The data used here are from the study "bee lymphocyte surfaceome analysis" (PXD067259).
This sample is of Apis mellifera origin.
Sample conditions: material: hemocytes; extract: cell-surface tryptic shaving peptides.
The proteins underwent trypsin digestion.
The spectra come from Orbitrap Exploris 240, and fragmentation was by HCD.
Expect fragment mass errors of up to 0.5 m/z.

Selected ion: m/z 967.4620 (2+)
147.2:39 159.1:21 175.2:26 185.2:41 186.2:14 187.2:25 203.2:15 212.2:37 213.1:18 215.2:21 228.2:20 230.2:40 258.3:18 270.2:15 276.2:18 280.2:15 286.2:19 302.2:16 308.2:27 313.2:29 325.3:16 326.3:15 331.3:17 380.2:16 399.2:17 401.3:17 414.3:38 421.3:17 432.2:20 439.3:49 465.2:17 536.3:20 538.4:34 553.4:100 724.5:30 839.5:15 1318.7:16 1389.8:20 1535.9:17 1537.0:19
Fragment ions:
y1+: 147.2
y2+: 276.2
y3+: 439.3
y4+: 538.4
y5+: 724.5
y6+: 839.5
y10+: 1318.7
y11+: 1389.8
b2+: 203.2
b3+: 331.3
b4+: 432.2
y2-H2O+: 258.3
y3-H2O+: 421.3
b2-H2O+: 185.2
b3-H2O+: 313.2
b4-H2O+: 414.3
a2+: 175.2
imm. W: 159.1
Peptide: TTQTLASQTYDWVYEK - 99%
PTMs: none
Elemental formula: C87H128N20O30
Calculated mass: 1932.9105 Da
Source protein: Transmembrane protein 214-A (726030, A0A7M7LMR3)